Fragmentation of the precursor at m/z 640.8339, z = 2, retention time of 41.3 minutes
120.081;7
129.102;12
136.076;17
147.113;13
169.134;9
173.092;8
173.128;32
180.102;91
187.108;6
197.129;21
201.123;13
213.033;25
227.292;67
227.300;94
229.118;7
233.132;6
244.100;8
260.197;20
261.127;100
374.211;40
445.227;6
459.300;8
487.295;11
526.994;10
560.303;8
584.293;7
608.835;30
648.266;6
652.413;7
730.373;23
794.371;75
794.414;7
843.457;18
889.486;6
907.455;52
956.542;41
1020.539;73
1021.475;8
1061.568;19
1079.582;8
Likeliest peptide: LM[Oxidation]LISM[Oxidation]ANDLK
Reliability: 99%
Chemical formula: C54H97N13O18S2
Precursor mass error: +1.3 ppm
Matched intensity: 61%
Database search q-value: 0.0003
Order taken from the database: S5-M6, A7-D9
Marked peaks: {"y1-H2O+": 129.102, "y1+": 147.113, "int IS-CO": 173.128, "b2-CH4SO+": 197.129, "int IS": 201.123, "int DL": 229.118, "a2+": 233.132, "y2+": 260.197, "b2+": 261.127, "b3+": 374.211, "y8-H2O++": 445.227, "a4+": 459.300, "b4+": 487.295, "y5+": 560.303, "y10++": 584.293, "precursor-CH4SO++": 608.835, "y7-CH4SO+": 730.373, "y7+": 794.371, "y8-CH4SO+": 843.457, "y8+": 907.455, "y9-CH4SO+": 956.542, "y9+": 1020.539, "b9+": 1021.475}

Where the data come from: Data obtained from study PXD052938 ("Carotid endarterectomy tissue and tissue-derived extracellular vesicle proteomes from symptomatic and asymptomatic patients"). Sample origin: Homo sapiens. Protein digestion was performed with trypsin. The fragmentation method was HCD, and the measurements were made on Orbitrap Exploris 480.